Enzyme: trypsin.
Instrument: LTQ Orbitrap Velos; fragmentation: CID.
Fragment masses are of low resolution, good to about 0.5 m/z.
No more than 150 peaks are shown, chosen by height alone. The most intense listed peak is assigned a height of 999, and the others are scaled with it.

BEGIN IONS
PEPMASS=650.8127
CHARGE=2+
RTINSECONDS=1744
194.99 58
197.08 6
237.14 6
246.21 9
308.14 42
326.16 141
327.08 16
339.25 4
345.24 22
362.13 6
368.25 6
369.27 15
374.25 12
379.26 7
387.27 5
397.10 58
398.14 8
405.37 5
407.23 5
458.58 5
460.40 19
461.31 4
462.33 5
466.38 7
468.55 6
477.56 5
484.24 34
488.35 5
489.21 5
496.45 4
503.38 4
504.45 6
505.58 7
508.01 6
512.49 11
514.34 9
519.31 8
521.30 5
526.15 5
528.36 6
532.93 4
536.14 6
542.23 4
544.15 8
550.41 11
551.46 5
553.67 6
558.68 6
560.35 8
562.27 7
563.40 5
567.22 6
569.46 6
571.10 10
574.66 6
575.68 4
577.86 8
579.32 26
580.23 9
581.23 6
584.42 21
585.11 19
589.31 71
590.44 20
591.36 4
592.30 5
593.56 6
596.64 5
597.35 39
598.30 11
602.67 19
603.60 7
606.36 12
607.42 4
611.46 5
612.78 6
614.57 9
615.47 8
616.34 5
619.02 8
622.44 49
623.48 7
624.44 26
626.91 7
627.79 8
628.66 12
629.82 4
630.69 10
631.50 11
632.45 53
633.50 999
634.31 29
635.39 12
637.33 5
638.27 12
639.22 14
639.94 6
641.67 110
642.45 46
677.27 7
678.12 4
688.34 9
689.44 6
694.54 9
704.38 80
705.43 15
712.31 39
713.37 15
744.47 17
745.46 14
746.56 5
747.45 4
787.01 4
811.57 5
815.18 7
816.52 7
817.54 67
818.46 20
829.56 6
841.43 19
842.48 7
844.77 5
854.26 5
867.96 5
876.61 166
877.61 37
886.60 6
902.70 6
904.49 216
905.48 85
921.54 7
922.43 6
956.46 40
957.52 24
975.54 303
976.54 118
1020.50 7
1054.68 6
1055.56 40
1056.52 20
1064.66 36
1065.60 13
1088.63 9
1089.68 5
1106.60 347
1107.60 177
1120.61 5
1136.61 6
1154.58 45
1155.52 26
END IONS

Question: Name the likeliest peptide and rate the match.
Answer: GHMASLDEDVVK, probability 99%

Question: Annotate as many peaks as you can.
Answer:
| m/z | ion |
|---|---|
| 345.24 | y3+ |
| 589.31 | y5+ |
| 704.38 | y6+ |
| 817.54 | y7+ |
| 904.49 | y8+ |
| 975.54 | y9+ |
| 1106.60 | y10+ |
| 622.44 | y11++ |
| 194.99 | b2+ |
| 326.16 | b3+ |
| 397.10 | b4+ |
| 484.24 | b5+ |
| 597.35 | b6+ |
| 712.31 | b7+ |
| 956.46 | b9+ |
| 1055.56 | b10+ |
| 1154.58 | b11+ |
| 308.14 | b3-H2O+ |
| 579.32 | b6-H2O+ |
| 641.67 | precursor-H2O++ |
| 398.14 | b4+ isotope |
| 580.23 | b6-H2O+ isotope |
| 590.44 | y5+ isotope |
| 598.30 | b6+ isotope |
| 705.43 | y6+ isotope |
| 713.37 | b7+ isotope |
| 818.46 | y7+ isotope |
| 905.48 | y8+ isotope |
| 976.54 | y9+ isotope |
| 1056.52 | b10+ isotope |
| 1107.60 | y10+ isotope |
| 1155.52 | b11+ isotope |

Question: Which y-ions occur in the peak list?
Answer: y3, y5, y6, y7, y8, y9, y10 and y11.

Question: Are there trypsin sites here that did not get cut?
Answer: Zero missed sites.

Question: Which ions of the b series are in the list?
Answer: b2, b3, b4, b5, b6, b7, b9, b10 and b11.

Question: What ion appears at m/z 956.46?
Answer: m/z 956.46 is labelled b9+, which refers to the first 9 residues (GHMASLDED), charge 1+.